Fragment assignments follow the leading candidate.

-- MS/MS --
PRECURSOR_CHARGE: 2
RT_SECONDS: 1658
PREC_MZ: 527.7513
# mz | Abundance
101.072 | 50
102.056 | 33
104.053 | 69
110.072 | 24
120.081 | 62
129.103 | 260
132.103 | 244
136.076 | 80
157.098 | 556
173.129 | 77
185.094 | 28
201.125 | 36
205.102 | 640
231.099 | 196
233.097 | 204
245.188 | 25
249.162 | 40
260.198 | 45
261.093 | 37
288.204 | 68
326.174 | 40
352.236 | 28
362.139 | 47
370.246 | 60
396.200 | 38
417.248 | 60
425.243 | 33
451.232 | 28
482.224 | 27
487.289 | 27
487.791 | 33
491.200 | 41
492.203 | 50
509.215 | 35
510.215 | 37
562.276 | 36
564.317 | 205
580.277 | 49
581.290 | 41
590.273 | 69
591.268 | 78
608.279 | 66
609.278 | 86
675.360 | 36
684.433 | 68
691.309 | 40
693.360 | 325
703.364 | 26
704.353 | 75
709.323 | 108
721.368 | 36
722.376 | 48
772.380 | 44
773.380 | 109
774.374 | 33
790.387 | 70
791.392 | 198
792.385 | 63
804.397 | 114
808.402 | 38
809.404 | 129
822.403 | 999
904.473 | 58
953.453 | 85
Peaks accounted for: 132.103 (y1 +L); 288.204 (y2 +R); 417.248 (y3 +E); 564.317 (y4 +F); 693.360 (y5 +E); 822.403 (y6 +E); 953.453 (y7 +M); 233.097 (b2 +TM); 362.139 (b3 +E); 804.397 (y6-18); 205.102 (a2); 261.093 (internal ME); 102.056 (imm E); 104.053 (imm M); 120.081 (imm F)
Suggested sequence: TMEEFERL
Est. probability: 99%
Chemical formula: C45H71N11O16S; Monoisotopic mass: 1053.4801 Da; Precursor mass error: +7.5 ppm; Matched intensity: 48%; Bonds covered: 7 of 7; Measured neutral mass: 1053.488 Da; Termini: one end was not made by the enzyme; Residues the ladder does not order: none

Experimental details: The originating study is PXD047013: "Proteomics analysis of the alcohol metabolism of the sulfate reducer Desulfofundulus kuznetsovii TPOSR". Biological source: Desulfofundulus sp. TPOSR. Conditions of this sample: strain: TPOSR (DSM 110707); genome: GCF_011393055.1; material: cells; time: mid-exponential phase. The protein sample was treated with trypsin for digestion. Spectra were acquired by HCD fragmentation; the instrument was Orbitrap Exploris 480.